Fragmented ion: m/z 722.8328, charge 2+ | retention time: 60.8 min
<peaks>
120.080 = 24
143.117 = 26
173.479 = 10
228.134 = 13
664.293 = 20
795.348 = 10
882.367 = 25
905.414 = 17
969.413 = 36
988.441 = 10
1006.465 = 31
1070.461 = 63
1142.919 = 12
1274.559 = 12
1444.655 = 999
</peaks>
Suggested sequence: GLGFTSSMRGM[Oxidation]DAV
Estimated probability: 0.55
Other contenders: GLGFTSSM[Oxidation]RGMDAV, probability 0.40
The doubt is over which residue is modified.
Source protein: Arginine/serine-rich coiled-coil protein 2 (RSRC2, Q7L4I2) | Position in protein: 421-434 | Measured neutral mass: 1443.651 Da
Marked peaks for the leading candidate: 1444.655 is prec | 1070.461 is y10 | 969.413 is y9 | 1006.465 is y10-CH4SO | 143.117 is a2 | 120.080 is imm(F) | 664.293 is b13++ | 905.414 is y9-CH4SO | 228.134 is b3 | 1274.559 is y12 | 795.348 is y7

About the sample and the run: The sample comes from Homo sapiens. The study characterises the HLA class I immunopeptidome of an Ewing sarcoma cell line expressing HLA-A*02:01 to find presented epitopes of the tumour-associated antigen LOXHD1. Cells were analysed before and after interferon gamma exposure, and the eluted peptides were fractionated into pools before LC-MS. The peptides under study were measured in the absence of a protease digestion step. The spectra were recorded on Orbitrap Fusion.